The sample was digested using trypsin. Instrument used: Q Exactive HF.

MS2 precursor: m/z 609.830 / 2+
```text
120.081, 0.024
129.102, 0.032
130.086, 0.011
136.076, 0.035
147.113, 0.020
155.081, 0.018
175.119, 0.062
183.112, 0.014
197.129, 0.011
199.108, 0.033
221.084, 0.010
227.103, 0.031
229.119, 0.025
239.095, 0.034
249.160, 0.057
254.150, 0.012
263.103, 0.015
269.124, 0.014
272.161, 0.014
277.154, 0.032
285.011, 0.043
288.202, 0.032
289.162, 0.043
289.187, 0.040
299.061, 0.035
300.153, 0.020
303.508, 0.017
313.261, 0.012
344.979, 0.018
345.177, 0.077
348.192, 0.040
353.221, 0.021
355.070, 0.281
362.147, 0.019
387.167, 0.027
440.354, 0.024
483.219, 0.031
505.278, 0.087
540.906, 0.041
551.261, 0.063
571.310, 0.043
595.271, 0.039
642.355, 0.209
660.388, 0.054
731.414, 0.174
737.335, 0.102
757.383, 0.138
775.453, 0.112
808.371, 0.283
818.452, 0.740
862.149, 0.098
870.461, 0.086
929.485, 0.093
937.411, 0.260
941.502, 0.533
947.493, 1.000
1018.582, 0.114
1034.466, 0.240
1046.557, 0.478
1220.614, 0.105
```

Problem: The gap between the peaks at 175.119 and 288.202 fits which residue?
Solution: The separation is 113.083, consistent with leucine or isoleucine (L/I) at residue mass 113.084.

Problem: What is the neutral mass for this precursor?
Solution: 1217.645 Da, which is the difference m/z − 1.00728 multiplied by 2.

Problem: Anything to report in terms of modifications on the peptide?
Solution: No, none to report.

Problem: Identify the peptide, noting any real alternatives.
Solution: TAVESAQMLLR (confidence 99%)

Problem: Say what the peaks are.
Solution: 175.119: y1, 288.202: y2, 660.388: y5, 731.414: y6, 818.452: y7, 947.493: y8, 1046.557: y9, 272.161: b3, 929.485: y8-H2O, 155.081: b2-H2O, 254.150: b3-H2O, 229.119: internal VE, 300.153: internal AVE